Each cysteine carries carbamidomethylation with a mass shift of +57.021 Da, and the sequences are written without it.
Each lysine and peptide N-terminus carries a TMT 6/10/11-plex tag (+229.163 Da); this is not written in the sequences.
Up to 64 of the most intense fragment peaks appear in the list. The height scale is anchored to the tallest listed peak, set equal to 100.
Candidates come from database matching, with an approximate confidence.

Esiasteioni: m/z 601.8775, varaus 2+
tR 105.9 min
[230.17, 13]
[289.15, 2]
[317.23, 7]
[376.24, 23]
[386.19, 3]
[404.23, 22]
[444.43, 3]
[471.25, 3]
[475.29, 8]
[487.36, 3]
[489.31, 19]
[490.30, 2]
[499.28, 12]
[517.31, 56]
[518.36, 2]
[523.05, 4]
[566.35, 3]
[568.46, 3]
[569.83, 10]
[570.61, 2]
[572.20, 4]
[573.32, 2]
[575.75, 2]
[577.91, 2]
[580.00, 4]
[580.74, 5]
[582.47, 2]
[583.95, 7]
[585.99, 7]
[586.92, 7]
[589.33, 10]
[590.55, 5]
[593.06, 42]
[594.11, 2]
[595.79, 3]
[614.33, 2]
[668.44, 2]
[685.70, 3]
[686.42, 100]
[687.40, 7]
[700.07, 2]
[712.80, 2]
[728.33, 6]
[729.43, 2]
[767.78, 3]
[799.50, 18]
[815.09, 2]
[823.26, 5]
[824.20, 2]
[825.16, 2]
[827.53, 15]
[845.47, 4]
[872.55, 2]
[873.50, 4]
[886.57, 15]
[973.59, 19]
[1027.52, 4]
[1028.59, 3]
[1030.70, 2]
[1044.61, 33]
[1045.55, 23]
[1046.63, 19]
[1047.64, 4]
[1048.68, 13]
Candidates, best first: {"SSLPNVK": "confident"}
PTMs: only the fixed ones; Molecular formula: C48[13C]8H97N11[15N]2O15; Error: -2.6 ppm; Share of listed intensity explained: 60%; Backbone bonds with an ion: 6 of 6; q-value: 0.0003; Specificity: one end was not made by the enzyme
Marked peaks: {"y(4)": 686.42, "b(3)": 517.31, "parent-H2O++": 593.06, "y(1) or a(2)": 376.24, "b(2)": 404.23, "a(3)": 489.31, "y(5)": 799.50, "y(6)": 886.57, "b(6)": 827.53, "b(3)-H2O": 499.28, "y(3)": 589.33, "y(2)": 475.29, "b(1)": 317.23, "y(4) iso1": 687.40, "b(5)": 728.33, "b(2)-H2O": 386.19, "b(3) iso1": 518.36, "b(4)": 614.33, "a(1)": 289.15, "b(5) iso1": 729.43}

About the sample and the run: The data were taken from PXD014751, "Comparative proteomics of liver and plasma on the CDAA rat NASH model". The sample analysed here came from Rattus norvegicus. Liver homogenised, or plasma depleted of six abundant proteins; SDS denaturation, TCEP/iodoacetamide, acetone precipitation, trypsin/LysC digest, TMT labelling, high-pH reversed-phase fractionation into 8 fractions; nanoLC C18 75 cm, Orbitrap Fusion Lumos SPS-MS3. Recorded for this sample: strain: Han Wistar (RjHan:WI); time: 12 weeks on diet; diet: CDAA and CSAA animals mixed in one TMT plex. Digestion of the proteins employed trypsin. Setup: Orbitrap Fusion Lumos, CID. Low-resolution MS/MS; allow 0.5 m/z on fragment masses.